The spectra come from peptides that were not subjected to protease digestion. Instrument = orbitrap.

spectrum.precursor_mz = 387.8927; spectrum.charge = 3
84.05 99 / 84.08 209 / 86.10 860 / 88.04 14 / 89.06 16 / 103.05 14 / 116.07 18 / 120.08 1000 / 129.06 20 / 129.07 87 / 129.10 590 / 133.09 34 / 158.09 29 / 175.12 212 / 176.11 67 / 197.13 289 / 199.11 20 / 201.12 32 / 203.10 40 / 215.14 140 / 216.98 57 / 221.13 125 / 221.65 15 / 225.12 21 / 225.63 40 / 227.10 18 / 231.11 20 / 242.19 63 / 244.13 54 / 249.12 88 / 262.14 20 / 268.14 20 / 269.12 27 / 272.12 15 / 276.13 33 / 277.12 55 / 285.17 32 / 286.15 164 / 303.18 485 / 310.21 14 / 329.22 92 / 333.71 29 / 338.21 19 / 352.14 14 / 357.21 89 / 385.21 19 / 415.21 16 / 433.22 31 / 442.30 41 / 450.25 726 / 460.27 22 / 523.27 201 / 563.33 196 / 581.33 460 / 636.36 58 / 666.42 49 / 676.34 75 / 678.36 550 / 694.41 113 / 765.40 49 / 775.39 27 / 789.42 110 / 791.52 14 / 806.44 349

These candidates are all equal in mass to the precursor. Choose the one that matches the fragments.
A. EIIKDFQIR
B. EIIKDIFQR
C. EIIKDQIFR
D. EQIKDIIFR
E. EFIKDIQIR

The peptide is EIIKDIFQR (B).

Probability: 99%
What each peak is: 84.05 (immonium E-H2O), 84.08 (immonium K-NH3), 86.10 (immonium L/I), 88.04 (immonium D), 120.08 (immonium F), 158.09 (y1-NH3+), 175.12 (y1+), 215.14 (a2+), 225.12 (b2-H2O+), 225.63 (y3++), 242.19 (IK internal), 244.13 (KD internal), 276.13 (FQ internal), 285.17 (y2-H2O+), 286.15 (y2-NH3+), 303.18 (y2+), 338.21 (b3-H2O+), 357.21 (IKD internal), 433.22 (y3-NH3+), 450.25 (y3+), 460.27 (y7++), 563.33 (y4+), 581.33 (b5-H2O+), 678.36 (y5+), 694.41 (b6-H2O+), 789.42 (y6-NH3+), 806.44 (y6+)